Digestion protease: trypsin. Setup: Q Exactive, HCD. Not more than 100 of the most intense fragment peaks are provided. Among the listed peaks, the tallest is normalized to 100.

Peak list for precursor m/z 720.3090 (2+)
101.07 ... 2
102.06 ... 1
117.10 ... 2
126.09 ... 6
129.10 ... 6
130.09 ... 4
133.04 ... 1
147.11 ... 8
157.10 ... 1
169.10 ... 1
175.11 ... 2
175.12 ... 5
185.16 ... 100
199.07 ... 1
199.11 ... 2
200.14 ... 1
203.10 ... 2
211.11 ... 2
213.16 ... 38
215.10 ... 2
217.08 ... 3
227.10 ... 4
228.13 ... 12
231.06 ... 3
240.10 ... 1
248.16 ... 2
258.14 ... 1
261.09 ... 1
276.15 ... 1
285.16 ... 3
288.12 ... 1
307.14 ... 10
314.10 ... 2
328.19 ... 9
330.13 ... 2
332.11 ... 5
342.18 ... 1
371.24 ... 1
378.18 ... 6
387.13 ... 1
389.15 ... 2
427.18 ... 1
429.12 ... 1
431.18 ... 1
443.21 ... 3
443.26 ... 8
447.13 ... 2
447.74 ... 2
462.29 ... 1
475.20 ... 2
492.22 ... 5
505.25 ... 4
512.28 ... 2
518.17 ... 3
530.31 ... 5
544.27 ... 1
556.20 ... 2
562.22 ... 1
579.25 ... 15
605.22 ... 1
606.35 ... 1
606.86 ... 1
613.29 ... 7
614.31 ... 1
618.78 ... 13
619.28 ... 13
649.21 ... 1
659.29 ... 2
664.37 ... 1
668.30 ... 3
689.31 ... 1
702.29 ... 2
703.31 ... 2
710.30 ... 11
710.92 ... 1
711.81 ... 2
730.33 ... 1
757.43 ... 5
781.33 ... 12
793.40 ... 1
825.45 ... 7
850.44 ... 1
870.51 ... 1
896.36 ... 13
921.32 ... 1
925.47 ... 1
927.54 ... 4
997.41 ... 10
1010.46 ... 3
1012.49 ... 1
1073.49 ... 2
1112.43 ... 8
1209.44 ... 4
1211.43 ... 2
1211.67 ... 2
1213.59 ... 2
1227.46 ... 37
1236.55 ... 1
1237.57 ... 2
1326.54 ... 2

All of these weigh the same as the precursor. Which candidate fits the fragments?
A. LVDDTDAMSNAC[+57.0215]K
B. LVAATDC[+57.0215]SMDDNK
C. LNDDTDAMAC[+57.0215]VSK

Option A, LVDDTDAMSNAC[+57.0215]K.

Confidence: high, 99%
Fragment matches: 129.10 y1-H2O, 130.09 y1-NH3, 133.04 immonium C(cam), 147.11 y1, 185.16 a2, 199.07 internal DT-H2O, 213.16 b2, 215.10 internal VD, 217.08 internal DT, 231.06 internal DD, 288.12 internal TDA, 307.14 y2, 314.10 internal DDT-H2O, 328.19 b3, 330.13 internal VDD, 332.11 internal DDT, 378.18 y3, 431.18 internal VDDT, 443.21 b4, 447.13 internal DDTD, 475.20 y4-NH3, 492.22 y4, 562.22 y5-NH3, 579.25 y5, 605.22 y11-H2O²⁺, 659.29 b6, 710.30 y6, 730.33 b7, 781.33 y7, 896.36 y8, 997.41 y9, 1112.43 y10, 1209.44 y11-H2O, 1227.46 y11, 1326.54 y12